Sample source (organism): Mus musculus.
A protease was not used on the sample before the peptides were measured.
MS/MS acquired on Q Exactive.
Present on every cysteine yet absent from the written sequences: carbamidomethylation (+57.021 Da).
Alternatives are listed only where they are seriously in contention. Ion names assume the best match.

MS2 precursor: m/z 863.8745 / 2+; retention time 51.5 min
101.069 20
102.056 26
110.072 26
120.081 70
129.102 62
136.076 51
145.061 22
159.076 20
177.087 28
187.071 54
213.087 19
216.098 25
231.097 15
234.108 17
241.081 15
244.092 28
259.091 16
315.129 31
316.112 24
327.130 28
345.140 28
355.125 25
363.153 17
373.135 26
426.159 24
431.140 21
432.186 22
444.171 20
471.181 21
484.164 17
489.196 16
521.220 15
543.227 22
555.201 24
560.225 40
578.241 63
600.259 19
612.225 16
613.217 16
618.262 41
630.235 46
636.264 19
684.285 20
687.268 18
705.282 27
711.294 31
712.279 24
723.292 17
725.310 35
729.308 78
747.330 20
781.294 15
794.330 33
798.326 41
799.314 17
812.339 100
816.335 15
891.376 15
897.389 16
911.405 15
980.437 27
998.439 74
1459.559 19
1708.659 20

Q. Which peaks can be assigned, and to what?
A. 177.087 = y2 +SA | 234.108 = y3 +G | 363.153 = y4 +E | 521.220 = y6 +GT | 578.241 = y7 +G | 725.310 = y8 +F | 812.339 = y9 +S | 911.405 = y10 +V | 998.439 = y11 +S | 187.071 = b2 +GE | 316.112 = b3 +E | 431.140 = b4 +D | 630.235 = b6 +QA | 729.308 = b7 +V | 816.335 = b8 +S | 216.098 = y3-H2O | 345.140 = y4-H2O | 560.225 = y7-H2O | 794.330 = y9-H2O | 980.437 = y11-H2O | 612.225 = b6-H2O | 711.294 = b7-H2O | 712.279 = b7-NH3 | 798.326 = b8-H2O | 799.314 = b8-NH3 | 897.389 = b9-H2O | 159.076 = a2 | 145.061 = int. GS | 213.087 = int. TE-H2O | 231.097 = int. TE | 241.081 = int. EE-H2O | 244.092 = int. DQ | 259.091 = int. EE | 315.129 = int. DQA | 355.125 = int. EDQ-H2O | 373.135 = int. EDQ | 444.171 = int. EDQA | 101.069 = immonium Q | 102.056 = immonium E | 120.081 = immonium F

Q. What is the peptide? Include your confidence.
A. GEEDQAVSVSFGGTEGSA 0.99

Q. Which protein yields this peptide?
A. Defensin, alpha, 42 (Defa42, D3YX03), residues 36 to 53.

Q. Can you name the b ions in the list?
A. b2, b3, b4, b6, b7 and b8.

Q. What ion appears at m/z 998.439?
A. m/z 998.439 is y11: the last 11 residues (SVSFGGTEGSA), charge 1+.

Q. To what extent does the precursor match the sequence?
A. By calculation the m/z is 863.8738, which means an error of +0.9 ppm.